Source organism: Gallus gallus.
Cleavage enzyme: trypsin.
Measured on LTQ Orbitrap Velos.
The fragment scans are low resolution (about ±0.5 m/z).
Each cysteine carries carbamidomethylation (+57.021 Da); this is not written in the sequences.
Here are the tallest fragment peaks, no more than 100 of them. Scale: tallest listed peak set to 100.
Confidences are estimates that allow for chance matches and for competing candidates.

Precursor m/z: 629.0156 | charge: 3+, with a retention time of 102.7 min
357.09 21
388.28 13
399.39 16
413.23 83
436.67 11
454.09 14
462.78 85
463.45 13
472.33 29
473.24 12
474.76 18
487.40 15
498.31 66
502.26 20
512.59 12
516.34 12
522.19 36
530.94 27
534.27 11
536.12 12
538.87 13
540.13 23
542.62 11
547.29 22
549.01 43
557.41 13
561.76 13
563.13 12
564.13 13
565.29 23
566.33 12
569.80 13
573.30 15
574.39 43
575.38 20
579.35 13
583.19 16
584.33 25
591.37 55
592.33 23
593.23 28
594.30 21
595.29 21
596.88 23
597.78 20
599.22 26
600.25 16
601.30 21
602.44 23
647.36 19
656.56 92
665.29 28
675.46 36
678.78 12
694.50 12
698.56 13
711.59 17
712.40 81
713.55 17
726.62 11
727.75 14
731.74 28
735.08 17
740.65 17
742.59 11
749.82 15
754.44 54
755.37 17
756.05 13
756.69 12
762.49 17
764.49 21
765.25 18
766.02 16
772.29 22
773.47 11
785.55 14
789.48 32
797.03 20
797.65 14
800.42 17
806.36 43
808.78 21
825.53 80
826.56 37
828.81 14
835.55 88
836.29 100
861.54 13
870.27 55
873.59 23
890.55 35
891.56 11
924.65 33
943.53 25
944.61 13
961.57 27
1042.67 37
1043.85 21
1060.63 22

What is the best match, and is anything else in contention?
HIVSQFIVATNTWLQK
Posterior probability: 99%

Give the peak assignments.
388.28 [y3] | 413.23 [b7++] | 462.78 [b8++] | 498.31 [b9++] | 530.94 [y9++] | 549.01 [b10++] | 557.41 [y4-NH3] | 565.29 [b5] | 574.39 [y4] | 575.38 [y4 isotope] | 656.56 [b12++] | 675.46 [y5] | 712.40 [b6] | 713.55 [b6 isotope] | 789.48 [y6] | 806.36 [b14++] | 825.53 [b7] | 826.56 [b7 isotope] | 870.27 [b15++] | 890.55 [y7] | 891.56 [y7 isotope] | 924.65 [b8] | 961.57 [y8] | 1060.63 [y9]

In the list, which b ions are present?
b5, b6, b7, b8, b9, b10, b12, b14 and b15.

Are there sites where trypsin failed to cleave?
None were missed.

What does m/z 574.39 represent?
m/z 574.39 is labelled y4, which refers to the last 4 residues (WLQK), charge 1+.

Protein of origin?
Apolipoprotein B (APOB, A0A8V0XV56), residues 1217 to 1232.